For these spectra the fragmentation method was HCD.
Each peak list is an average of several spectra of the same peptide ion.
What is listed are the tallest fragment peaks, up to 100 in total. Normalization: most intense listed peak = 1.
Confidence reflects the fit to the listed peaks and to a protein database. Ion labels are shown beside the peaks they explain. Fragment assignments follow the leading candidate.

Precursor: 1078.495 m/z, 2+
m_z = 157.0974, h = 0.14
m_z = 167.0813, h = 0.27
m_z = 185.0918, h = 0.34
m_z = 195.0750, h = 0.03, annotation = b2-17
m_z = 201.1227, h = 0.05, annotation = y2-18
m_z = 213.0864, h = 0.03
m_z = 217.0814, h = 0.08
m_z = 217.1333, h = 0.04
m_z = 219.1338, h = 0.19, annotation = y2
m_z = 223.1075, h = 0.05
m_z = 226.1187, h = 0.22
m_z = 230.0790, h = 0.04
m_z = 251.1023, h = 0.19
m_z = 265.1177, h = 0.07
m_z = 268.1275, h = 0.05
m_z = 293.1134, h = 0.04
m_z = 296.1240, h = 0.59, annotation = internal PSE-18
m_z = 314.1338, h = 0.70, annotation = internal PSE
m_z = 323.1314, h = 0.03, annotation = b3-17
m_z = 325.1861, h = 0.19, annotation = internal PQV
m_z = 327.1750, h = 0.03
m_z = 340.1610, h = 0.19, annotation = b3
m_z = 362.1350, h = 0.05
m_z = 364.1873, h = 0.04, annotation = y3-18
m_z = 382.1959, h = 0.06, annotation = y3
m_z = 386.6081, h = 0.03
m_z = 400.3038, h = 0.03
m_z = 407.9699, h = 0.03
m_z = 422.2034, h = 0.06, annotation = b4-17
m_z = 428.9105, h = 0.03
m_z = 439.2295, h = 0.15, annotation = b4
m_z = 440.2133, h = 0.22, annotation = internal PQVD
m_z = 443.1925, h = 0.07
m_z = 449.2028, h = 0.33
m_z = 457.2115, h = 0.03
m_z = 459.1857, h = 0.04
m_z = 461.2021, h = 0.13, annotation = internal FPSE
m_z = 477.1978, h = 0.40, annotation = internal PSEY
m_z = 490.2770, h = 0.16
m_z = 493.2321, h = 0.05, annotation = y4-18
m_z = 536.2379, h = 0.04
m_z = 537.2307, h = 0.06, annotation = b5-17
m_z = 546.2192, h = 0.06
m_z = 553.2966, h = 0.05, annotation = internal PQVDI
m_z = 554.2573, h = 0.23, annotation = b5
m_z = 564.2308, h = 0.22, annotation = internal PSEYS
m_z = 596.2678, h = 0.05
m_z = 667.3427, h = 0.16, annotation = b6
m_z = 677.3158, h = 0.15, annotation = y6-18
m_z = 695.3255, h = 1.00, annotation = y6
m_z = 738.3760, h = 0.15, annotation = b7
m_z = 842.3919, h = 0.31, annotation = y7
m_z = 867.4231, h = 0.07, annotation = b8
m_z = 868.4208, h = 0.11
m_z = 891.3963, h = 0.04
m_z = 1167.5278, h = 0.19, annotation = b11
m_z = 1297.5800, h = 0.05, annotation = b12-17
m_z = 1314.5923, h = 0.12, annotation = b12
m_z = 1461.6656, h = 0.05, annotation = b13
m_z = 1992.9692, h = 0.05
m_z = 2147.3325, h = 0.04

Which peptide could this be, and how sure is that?
NPQVDIAEDNAFFPSEYSL (prob. 99%)

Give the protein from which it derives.
Protein/nucleic acid deglycase 1 (hchA, P31658), residues 8 to 26.

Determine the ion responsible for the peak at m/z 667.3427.
Ion: b6. m/z: 667.3427. Corresponds to the first 6 residues (NPQVDI), charge 1+.